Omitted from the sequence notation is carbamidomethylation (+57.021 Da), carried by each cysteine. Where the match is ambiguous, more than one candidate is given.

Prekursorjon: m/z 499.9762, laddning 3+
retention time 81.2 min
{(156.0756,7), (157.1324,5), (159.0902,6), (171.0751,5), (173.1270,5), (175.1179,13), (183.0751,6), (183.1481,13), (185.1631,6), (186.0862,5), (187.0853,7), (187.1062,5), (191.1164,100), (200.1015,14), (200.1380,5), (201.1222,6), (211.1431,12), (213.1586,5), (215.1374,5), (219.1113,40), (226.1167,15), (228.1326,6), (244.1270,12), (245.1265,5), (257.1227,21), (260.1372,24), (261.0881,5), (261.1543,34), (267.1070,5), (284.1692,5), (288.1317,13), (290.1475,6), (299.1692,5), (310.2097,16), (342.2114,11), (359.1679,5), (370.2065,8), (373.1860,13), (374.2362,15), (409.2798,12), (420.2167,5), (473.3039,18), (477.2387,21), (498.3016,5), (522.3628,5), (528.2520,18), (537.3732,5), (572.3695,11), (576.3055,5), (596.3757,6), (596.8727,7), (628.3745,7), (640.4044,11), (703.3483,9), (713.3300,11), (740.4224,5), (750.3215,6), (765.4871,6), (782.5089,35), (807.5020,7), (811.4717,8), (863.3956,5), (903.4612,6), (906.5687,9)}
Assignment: AFAQGLKPIVVLNK
Chance of being right: 0.50
Next best: AFAQGLKPIVVINK, probability 0.50
Measured neutral mass: 1496.907 Da
Peaks accounted for for the leading candidate: 191.1164: a2, 219.1113: b2, 782.5089: y7, 261.1543: y2, 257.1227: internal AQG, 473.3039: y4, 310.2097: internal PIV, 374.2362: y3, 200.1015: internal AQ, 183.1481: internal PI-CO, 409.2798: internal PIVV, 244.1270: y2-NH3, 211.1431: internal PI, 640.4044: y12 2+, 572.3695: y5, 370.2065: internal AQGL, 596.8727: y11-NH3 2+ 13C, 228.1326: internal LN, 185.1631: internal IV-CO, 596.3757: y11-NH3 2+, 290.1475: b3, 765.4871: y7-NH3, 200.1380: internal LN-CO, 186.0862: internal QG, 299.1692: internal QGL, 213.1586: internal IV, 522.3628: internal PIVVL

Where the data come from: The enzyme used for digestion was trypsin. Run on Q Exactive.